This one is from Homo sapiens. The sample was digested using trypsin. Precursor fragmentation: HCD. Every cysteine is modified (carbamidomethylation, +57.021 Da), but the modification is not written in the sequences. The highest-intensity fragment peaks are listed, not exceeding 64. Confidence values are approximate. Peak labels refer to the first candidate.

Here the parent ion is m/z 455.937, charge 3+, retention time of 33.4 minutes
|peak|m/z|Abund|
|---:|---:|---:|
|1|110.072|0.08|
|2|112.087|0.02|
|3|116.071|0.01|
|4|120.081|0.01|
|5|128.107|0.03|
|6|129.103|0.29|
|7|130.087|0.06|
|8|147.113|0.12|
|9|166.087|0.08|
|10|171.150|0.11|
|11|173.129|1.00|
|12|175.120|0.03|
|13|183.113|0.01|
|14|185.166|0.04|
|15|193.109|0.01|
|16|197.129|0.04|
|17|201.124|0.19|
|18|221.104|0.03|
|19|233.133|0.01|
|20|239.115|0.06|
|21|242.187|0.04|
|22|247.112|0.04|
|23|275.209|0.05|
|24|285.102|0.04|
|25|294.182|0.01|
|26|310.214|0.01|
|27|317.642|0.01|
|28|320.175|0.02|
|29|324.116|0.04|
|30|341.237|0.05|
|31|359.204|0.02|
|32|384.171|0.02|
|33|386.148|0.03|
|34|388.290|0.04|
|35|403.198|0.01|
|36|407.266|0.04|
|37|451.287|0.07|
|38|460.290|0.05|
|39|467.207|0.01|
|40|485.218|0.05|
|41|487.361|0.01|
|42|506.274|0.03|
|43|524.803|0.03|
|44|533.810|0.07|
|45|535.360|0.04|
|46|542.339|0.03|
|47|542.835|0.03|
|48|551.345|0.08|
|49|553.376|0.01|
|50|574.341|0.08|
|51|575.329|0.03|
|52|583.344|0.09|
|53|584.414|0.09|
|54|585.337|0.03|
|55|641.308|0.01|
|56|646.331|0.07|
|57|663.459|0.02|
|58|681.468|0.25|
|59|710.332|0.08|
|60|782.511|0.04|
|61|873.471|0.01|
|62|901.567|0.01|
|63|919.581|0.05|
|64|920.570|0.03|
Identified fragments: 110.072 [immonium H] | 129.103 [y1-18] | 130.087 [y1-17] | 147.113 [y1] | 173.129 [a2] | 183.113 [b2-18] | 197.129 [internal-PV] | 201.124 [b2] | 221.104 [internal-HT-18] | 239.115 [internal-HT] | 242.187 [internal-LK] | 247.112 [internal-VM[+15.9949]] | 275.209 [y2] | 285.102 [internal-M[+15.9949]H] | 294.182 [internal-PPV] | 310.214 [internal-PVL] | 341.237 [y6^2+] | 384.171 [internal-VM[+15.9949]H] | 386.148 [internal-M[+15.9949]HT] | 388.290 [y3] | 407.266 [internal-PPVL] | 451.287 [y8-18^2+] | 460.290 [y8^2+] | 485.218 [internal-VM[+15.9949]HT] | 487.361 [y4] | 524.803 [y9-18^2+] | 533.810 [y9^2+] | 535.360 [internal-PPVLK] | 551.345 [y10-64^2+] | 574.341 [y10-18^2+] | 583.344 [y10^2+] | 584.414 [y5] | 681.468 [y6] | 782.511 [y7] | 901.567 [y8-18] | 919.581 [y8]
Peptide: SLVM[+15.9949]HTPPVLKK
Est. probability: 99%
Modified residues: oxidation on M4; Chemical formula: C62H108N16O16S; Cleavages seen: 10 of 11; Stretches of unproven order: S1-L2